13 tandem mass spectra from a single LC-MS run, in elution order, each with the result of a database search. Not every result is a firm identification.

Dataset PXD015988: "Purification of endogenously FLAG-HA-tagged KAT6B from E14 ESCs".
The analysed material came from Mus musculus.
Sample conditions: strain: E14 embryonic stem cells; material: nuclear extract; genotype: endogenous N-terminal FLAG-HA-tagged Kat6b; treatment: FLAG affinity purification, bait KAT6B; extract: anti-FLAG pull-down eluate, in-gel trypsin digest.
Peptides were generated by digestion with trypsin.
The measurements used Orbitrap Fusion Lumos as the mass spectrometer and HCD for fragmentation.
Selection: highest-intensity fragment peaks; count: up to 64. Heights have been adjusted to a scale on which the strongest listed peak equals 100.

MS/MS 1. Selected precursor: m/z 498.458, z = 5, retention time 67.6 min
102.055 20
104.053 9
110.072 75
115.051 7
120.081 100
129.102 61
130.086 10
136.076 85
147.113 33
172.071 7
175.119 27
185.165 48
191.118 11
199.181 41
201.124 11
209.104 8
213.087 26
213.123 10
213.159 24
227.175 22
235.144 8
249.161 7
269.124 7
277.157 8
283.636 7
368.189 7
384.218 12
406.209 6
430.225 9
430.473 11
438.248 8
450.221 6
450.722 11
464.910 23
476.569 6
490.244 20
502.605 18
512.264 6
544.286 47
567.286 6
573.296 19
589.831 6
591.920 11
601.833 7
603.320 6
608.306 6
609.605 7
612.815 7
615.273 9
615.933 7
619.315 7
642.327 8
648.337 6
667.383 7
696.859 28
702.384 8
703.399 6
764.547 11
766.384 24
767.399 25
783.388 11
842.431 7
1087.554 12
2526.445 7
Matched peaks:
- y1, 175.12
- y5, 667.38
- y7^2+, 438.25
- y9, 1087.55
- y9^2+, 544.29
- y10^2+, 612.82
- y11^2+, 648.34
- y12^2+, 696.86
- y12^3+, 464.91
- y13^3+, 502.61
- y15^3+, 573.30
- internal PNG, 269.12
- Imm-E, 102.06
- Imm-H, 110.07
Likeliest peptide: IPNGVSSNPDLPAHPDAHLEIHR isolated at M+2
Match probability: 0.85
Alternative assignments: IPN[Deamidated]GVSSNPDLPAHPDAHLEIHR isolated at M+1 (0.05)
Explained intensity: 27%

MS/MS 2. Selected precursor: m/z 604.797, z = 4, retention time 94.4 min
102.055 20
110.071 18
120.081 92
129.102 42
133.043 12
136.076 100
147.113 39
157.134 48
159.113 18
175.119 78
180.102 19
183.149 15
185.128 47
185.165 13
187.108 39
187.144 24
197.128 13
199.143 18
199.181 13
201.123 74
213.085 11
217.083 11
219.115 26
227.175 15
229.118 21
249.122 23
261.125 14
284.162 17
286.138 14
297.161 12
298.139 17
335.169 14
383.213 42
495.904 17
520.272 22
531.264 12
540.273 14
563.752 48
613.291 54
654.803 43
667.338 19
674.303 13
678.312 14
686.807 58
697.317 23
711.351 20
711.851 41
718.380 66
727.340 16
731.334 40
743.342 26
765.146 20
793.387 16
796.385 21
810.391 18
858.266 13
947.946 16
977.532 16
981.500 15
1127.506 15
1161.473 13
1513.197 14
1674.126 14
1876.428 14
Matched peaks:
- y1, 175.12
- y3, 383.21
- y4, 520.27
- y5, 667.34
- y6, 796.39
- y9^2+, 563.75
- y10^2+, 613.29
- y11^2+, 686.81
- y12^2+, 743.34
- y12^3+, 495.90
- b2, 185.13
- b7, 731.33
- y11-64^2+, 654.80
- y12-64^2+, 711.35
- a2, 157.13
- Imm-E, 102.06
- Imm-H, 110.07
- Imm-F, 120.08
- Imm-C(cam), 133.04
- y12-64^2+ iso1, 711.85
Likeliest peptide: LAGTLC[Carbamidomethyl]DVVIM[Oxidation]VDSQEFHAHR isolated at M+2
Match probability: 0.99
Alternative assignments: none found
Explained intensity: 44%

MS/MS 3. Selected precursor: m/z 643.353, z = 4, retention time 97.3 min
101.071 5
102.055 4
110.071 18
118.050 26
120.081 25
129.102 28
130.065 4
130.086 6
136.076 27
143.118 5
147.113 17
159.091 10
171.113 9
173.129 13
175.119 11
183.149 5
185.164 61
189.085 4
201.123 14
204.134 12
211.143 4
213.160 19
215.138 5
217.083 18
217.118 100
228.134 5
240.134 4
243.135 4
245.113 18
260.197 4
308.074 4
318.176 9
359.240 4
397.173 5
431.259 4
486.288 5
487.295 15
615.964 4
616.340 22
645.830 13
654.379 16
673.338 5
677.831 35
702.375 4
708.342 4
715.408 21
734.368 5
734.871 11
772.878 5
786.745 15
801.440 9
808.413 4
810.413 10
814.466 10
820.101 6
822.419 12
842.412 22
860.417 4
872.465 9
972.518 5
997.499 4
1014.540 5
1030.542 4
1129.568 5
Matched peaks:
- y1, 175.12
- y3, 359.24
- y4, 487.30
- y5, 616.34
- y6, 715.41
- y7, 814.47
- y9, 1014.54
- y10, 1129.57
- y16^2+, 972.52
- y20^3+, 786.75
- b2, 213.16
- a2, 185.16
- Imm-Q, 101.07
- Imm-E, 102.06
- Imm-H, 110.07
Likeliest peptide: LVSLVDHLH[Carbamidomethyl]LEKDEAVVEQIAR
Match probability: 0.15
Alternative assignments: LVSLVDH[Carbamidomethyl]LHLEKDEAVVEQIAR (0.15); LVSLVDHLHLEK[Carbamidomethyl]DEAVVEQIAR (0.10)

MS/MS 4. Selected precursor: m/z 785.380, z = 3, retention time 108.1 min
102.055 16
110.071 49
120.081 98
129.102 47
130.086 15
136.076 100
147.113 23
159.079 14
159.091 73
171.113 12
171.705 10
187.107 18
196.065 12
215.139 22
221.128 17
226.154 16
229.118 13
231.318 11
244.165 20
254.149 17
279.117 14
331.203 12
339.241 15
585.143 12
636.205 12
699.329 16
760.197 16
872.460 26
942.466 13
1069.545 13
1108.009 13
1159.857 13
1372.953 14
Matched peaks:
- y1, 147.11
- y2, 244.17
- y3^2+, 171.11
- b2^2+, 129.10
- y1-17, 130.09
- y2-18, 226.15
- internal VGP, 254.15
- Imm-E, 102.06
- Imm-W, 159.09
Likeliest peptide: KKSQDQWDGVGPLPDC[Carbamidomethyl]AEPPK isolated at M+2
Match probability: 0.55
Alternative assignments: TFDPSLKPKYAKC[Carbamidomethyl]DQC[Carbamidomethyl]GNPK (0.15)

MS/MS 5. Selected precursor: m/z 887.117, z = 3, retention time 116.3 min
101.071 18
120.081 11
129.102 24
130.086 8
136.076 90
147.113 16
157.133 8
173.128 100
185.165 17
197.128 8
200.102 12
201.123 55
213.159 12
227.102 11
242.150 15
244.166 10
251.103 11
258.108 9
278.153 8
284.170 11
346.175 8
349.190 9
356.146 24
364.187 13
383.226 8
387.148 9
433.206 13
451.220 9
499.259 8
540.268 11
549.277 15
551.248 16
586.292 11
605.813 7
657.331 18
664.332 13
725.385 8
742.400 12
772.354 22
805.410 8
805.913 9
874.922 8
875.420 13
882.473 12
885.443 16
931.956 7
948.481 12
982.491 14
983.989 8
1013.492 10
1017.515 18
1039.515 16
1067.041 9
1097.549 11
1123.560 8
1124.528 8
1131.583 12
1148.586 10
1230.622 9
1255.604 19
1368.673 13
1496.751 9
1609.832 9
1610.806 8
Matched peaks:
- y1, 147.11
- y2, 284.17
- y4, 499.26
- y5, 586.29
- y6, 657.33
- y7, 772.35
- y8, 885.44
- y9, 1013.49
- y11, 1255.60
- y12, 1368.67
- y13, 1496.75
- y14, 1609.83
- y14^2+, 805.41
- y17^2+, 983.99
- b2, 201.12
- b3, 364.19
- b4, 451.22
- y1-18, 129.10
- y1-17, 130.09
- y10-18, 1123.56
- y10-17, 1124.53
- y18-17^2+, 1039.52
- b3-18, 346.18
- b4-18, 433.21
- a2, 173.13
- internal VL-28, 185.17
- internal VL, 213.16
- internal LQ, 242.15
- internal YS, 251.10
- internal QE, 258.11
- internal QEE, 387.15
- Imm-Q, 101.07
- Imm-Y, 136.08
- y14^2+ iso1, 805.91
Likeliest peptide: SLYSLQEEVLQLNQQLDASSQHK isolated at M+1
Match probability: 0.98
Alternative assignments: none found
Explained intensity: 65%

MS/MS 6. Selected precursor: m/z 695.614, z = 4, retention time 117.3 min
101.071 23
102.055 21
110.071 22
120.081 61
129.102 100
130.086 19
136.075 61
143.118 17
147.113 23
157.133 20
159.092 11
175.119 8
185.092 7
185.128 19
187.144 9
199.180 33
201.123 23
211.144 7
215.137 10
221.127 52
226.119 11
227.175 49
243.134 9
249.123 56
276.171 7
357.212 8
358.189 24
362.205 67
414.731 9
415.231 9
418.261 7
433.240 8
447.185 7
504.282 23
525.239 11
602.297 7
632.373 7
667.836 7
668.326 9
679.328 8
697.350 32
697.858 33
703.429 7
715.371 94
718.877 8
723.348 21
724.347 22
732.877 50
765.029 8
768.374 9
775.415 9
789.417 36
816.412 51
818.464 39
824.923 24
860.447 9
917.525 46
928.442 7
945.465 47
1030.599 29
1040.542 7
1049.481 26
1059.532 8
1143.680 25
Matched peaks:
- y1, 147.11
- y3, 362.21
- y4, 433.24
- y7, 715.37
- y7^2+, 358.19
- y8, 816.41
- y9, 945.47
- b3, 357.21
- b4, 504.28
- b5, 632.37
- b12^2+, 697.35
- b13^2+, 732.88
- b14^2+, 789.42
- b15^2+, 824.92
- b16^2+, 860.45
- y1-18, 129.10
- y1-17, 130.09
- y4-18, 415.23
- y9-17, 928.44
- y10-18, 1040.54
- b2-18, 226.12
- b13-17^2+, 724.35
- internal AL-28, 157.13
- internal PS, 185.09
- internal AL, 185.13
- internal VT, 201.12
- internal LE-28, 215.14
- internal LE, 243.13
- internal FK, 276.17
- internal PSFD, 447.19
- Imm-Q, 101.07
- Imm-E, 102.06
- Imm-F, 120.08
- b12^2+ iso1, 697.86
Likeliest peptide: DKLFKPSFDVTDALAALETPNAASQK isolated at M+2
Match probability: 0.99
Alternative assignments: none found
Explained intensity: 60%

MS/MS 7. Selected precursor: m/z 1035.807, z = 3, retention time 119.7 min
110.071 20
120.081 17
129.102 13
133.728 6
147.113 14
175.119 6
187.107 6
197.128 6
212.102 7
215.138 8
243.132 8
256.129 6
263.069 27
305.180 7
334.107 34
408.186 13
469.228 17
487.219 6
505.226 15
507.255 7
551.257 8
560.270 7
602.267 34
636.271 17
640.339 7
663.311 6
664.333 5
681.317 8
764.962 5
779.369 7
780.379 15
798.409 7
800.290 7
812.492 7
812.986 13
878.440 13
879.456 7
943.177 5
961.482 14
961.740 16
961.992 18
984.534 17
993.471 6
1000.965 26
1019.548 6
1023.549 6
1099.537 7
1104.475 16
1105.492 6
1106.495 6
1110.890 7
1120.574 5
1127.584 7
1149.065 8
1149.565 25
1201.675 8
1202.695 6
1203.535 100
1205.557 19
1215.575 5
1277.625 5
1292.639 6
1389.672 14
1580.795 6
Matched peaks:
- y1, 147.11
- y3, 305.18
- y10, 1106.50
- y11, 1203.54
- y11^2+, 602.27
- y20^2+, 1000.97
- b2, 243.13
- b4, 505.23
- b5, 636.27
- b9, 1104.48
- y1-18, 129.10
- y15-18^2+, 779.37
- b4-18, 487.22
- a2, 215.14
- internal PLEE, 469.23
- Imm-F, 120.08
Likeliest peptide: ELFDMPLEEPPGSSVSSVPEDEEEAVASK isolated at M+1
Match probability: 0.90
Alternative assignments: none found
Explained intensity: 40%

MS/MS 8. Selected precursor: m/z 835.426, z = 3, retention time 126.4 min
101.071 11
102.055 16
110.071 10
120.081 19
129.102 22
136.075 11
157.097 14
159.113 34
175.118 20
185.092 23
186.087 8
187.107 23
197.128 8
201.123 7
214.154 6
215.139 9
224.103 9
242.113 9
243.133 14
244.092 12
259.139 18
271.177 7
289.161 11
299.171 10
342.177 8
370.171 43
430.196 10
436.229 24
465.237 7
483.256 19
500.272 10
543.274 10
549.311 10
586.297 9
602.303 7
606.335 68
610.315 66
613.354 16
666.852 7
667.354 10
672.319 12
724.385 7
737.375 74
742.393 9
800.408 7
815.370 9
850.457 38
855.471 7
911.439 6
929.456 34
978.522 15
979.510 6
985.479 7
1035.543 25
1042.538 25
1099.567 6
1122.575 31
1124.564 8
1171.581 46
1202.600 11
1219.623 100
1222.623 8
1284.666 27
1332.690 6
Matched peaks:
- y1, 175.12
- y2, 289.16
- y3, 436.23
- y4, 549.31
- y5, 606.34
- y6, 737.38
- y7, 850.46
- y8, 978.52
- y9, 1035.54
- y10, 1122.58
- y11, 1219.62
- y11^2+, 610.32
- y12^2+, 666.85
- b2, 187.11
- b4, 430.20
- b5, 543.27
- b6, 672.32
- b7, 800.41
- b8, 929.46
- b8^2+, 465.24
- b9, 1042.54
- b10, 1171.58
- b10^2+, 586.30
- b11, 1284.67
- y11-17, 1202.60
- b8-18, 911.44
- b20-17^2+, 1099.57
- a2, 159.11
- internal PS-28, 157.10
- internal PS, 185.09
- internal GQ, 186.09
- internal LE-28, 215.14
- internal PSG-18, 224.10
- internal PSG, 242.11
- internal LE, 243.13
- internal DQ, 244.09
- internal GQL, 299.17
- internal PSGQ, 370.17
- internal PSGQL, 483.26
- internal LEKE, 500.27
- Imm-Q, 101.07
- Imm-E, 102.06
- Imm-F, 120.08
- y12^2+ iso1, 667.35
Likeliest peptide: SVDQLEKEIELPSGQLMGLFNR isolated at M+1
Match probability: 0.90
Alternative assignments: none found
Explained intensity: 84%

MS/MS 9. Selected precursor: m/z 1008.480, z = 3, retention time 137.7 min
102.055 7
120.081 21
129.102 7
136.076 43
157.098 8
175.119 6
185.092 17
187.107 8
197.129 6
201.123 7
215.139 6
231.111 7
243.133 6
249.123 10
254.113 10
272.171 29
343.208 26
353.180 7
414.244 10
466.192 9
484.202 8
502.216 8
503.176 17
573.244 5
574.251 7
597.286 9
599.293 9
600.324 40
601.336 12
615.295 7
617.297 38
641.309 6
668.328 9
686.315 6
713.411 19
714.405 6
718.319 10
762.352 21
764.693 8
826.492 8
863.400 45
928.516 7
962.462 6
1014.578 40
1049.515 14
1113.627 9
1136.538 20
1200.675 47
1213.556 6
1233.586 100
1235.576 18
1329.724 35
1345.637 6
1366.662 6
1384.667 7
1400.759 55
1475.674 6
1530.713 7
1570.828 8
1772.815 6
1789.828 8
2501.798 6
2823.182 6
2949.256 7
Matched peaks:
- y1, 175.12
- y4, 599.29
- y5, 762.35
- y6, 863.40
- y7, 962.46
- y8, 1049.52
- y9, 1136.54
- y10, 1233.59
- y10^2+, 617.30
- b12, 1384.67
- b4-18, 503.18
- b10-17^2+, 597.29
- b12-18, 1366.66
- b13-17, 1530.71
- b15-17, 1772.82
- a1, 102.06
- a2, 249.12
- internal PS-28, 157.10
- internal PS, 185.09
- internal SV, 187.11
- internal VT, 201.12
- internal LE-28, 215.14
- internal LE, 243.13
- Imm-F, 120.08
- Imm-Y, 136.08
Likeliest peptide: EFEDVLNILHSSYLEPSSVTYFNYR isolated at M+1
Match probability: 0.65
Alternative assignments: EFEDVLN[Deamidated]ILHSSYLEPSSVTYFNYR (0.25)

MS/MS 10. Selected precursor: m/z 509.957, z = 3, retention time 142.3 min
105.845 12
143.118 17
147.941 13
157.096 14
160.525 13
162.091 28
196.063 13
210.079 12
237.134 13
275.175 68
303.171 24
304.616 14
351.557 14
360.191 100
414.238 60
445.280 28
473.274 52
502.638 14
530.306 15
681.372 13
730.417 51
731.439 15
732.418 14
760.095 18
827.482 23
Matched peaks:
- y4, 530.31
- y6, 730.42
- y7, 827.48
- y7^2+, 414.24
- b2, 303.17
- b3, 360.19
- b4, 473.27
- a2, 275.18
- a4, 445.28
- internal HV, 237.13
- internal PSIFHV, 681.37
Likeliest peptide: [Delta:H(2)C(2)]-LYGLLDPSIFHVK
Match probability: 0.90
Alternative assignments: none found
Explained intensity: 68%

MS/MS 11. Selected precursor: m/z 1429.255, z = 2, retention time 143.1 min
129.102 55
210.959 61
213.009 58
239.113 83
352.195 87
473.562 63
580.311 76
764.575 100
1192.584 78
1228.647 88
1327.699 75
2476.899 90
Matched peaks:
- y12, 1228.65
- y13, 1327.70
- b2, 239.11
- b3, 352.20
- b5, 580.31
- y1-18, 129.10
Likeliest peptide: THLIDVYLEELTTVGGAELLADQNLK isolated at M+2
Match probability: 0.60
Alternative assignments: none found

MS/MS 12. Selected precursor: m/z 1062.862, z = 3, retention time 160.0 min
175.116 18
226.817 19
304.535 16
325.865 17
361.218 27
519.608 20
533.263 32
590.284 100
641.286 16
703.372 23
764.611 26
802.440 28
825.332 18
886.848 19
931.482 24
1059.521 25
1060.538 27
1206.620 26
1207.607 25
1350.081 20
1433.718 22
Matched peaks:
- y1, 175.12
- y3, 361.22
- y5, 533.26
- y6, 590.28
- y7, 703.37
- y8, 802.44
- y9, 931.48
- y11, 1206.62
- y13, 1433.72
- b8-17, 825.33
- internal PEATNQ, 641.29
Likeliest peptide: SNPEATNQPVTEQEILNLFQEVIGGDSVR isolated at M+2
Match probability: 0.80
Alternative assignments: none found

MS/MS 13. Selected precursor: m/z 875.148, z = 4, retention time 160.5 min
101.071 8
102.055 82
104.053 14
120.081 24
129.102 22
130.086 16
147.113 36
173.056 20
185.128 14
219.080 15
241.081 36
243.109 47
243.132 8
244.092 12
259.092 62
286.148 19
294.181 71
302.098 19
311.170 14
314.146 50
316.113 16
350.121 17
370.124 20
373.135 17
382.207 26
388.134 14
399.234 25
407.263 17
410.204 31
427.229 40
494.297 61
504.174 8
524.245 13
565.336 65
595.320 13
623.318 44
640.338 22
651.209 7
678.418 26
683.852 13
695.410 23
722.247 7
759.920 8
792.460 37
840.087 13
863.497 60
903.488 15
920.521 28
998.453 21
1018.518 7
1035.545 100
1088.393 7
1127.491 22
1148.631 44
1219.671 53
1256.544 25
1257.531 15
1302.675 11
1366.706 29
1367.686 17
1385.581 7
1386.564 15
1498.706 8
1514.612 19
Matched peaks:
- y1, 147.11
- y2, 294.18
- y3, 407.26
- y4, 494.30
- y5, 565.34
- y6, 678.42
- y7, 792.46
- y8, 920.52
- y9, 1035.55
- y10, 1148.63
- y11, 1219.67
- y12, 1366.71
- y12^2+, 683.85
- b3, 243.11
- b4, 314.15
- b5, 427.23
- b8, 640.34
- b11, 998.45
- b12, 1127.49
- b13, 1256.54
- b14, 1385.58
- b15, 1514.61
- y1-18, 129.10
- y1-17, 130.09
- y8-17, 903.49
- y9-17, 1018.52
- b5-17, 410.20
- b7-17, 524.25
- b8-17, 623.32
- a2, 101.07
- a4, 286.15
- a5, 399.23
- internal GD, 173.06
- internal AL, 185.13
- internal M[Oxidation]A, 219.08
- internal EE-18, 241.08
- internal EL, 243.13
- internal NE, 244.09
- internal EE, 259.09
- internal GDE, 302.10
- internal DEA, 316.11
- internal AMM[Oxidation], 350.12
- internal EEE-18, 370.12
- internal NEE, 373.14
- internal EEE, 388.13
- Imm-E, 102.06
- Imm-M, 104.05
- Imm-F, 120.08
Likeliest peptide: AGNALGGVDNEEEEELGDEAMM[Oxidation]ALDQNLASLFK isolated at M+1
Match probability: 0.95
Alternative assignments: none found
Explained intensity: 85%